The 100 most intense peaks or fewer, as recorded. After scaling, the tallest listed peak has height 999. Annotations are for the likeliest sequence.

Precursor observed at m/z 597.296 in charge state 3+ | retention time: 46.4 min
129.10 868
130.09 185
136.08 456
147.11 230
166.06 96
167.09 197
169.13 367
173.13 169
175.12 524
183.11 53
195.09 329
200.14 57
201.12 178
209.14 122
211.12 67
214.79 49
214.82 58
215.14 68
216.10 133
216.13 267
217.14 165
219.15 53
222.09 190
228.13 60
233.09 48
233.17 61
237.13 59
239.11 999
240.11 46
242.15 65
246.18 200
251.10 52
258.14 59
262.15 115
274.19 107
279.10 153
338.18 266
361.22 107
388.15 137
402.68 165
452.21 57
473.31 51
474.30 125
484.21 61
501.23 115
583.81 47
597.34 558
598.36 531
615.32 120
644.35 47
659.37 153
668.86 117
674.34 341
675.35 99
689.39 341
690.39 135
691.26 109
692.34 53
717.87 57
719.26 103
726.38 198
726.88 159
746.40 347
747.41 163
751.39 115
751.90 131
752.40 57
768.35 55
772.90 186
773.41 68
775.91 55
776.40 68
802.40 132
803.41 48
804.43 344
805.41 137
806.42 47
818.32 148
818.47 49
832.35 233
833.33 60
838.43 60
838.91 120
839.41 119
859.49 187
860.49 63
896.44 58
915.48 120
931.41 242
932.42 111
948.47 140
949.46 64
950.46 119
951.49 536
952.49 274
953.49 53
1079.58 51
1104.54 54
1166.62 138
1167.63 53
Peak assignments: 147.11 y1 +K; 246.18 y2 +V; 473.31 y4 +NI; 659.37 y6 +GE; 746.40 y7 +S; 859.49 y8 +L; 838.91 y15²⁺; 201.12 b2 +IS; 832.35 b7; 931.41 b8 +V; 129.10 y1-H2O; 130.09 y1-NH3; 183.11 b2-H2O; 173.13 a2; 258.14 internal LSG; 388.15 internal SGEN; 136.08 imm. Y; 747.41 y7+i; 839.41 y15²⁺+i; 860.49 y8+i; 932.42 b8+i
First choice: ISC(cam)NHGYVLSGENIVK, highly likely
Chemical formula: C77H124N22O25S; Theoretical neutral mass: 1788.8829 Da; Explained intensity: 27%; Cleavages seen: 9 of 15; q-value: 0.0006; Residues whose order the peaks leave open: C3-Y7, G11-E12, N13-I14

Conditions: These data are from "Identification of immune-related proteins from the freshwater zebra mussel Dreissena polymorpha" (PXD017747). Taxonomy: Dreissena polymorpha. Peptides were produced with trypsin as the protease. Spectra were acquired on Q Exactive HF.